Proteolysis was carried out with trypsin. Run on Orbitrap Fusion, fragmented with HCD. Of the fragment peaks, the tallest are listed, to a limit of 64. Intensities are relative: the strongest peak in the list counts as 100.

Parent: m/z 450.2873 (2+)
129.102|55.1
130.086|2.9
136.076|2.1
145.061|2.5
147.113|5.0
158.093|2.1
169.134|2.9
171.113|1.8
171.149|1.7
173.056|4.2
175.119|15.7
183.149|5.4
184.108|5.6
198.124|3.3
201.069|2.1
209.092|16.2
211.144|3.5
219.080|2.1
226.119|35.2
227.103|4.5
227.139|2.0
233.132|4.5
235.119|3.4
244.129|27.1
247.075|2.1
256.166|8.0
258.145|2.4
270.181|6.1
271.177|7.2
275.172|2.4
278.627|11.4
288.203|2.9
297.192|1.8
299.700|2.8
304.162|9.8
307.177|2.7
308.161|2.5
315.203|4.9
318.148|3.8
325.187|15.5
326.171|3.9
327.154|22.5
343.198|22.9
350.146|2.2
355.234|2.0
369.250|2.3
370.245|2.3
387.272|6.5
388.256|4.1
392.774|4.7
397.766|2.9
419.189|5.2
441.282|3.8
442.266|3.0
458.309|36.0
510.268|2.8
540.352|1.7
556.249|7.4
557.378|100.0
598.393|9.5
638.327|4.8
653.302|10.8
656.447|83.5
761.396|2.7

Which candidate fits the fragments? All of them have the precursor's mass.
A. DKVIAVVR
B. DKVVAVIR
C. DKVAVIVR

Answer: B

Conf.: 0.99
Assignments: y1-NH3 158.093; int VA 171.113; y1 175.119; b2-H2O 226.119; b2-NH3 227.103; b2 244.129; int VVA 270.181; y2-NH3 271.177; y2 288.203; a3 315.203; b3-H2O 325.187; b3-NH3 326.171; b3 343.198; int VVAV 369.250; y3-NH3 370.245; y3 387.272; y7^2+ 392.774; parent-H2O^2+ 441.282; b4 442.266; y4 458.309; y5-NH3 540.352; y5 557.378; y6 656.447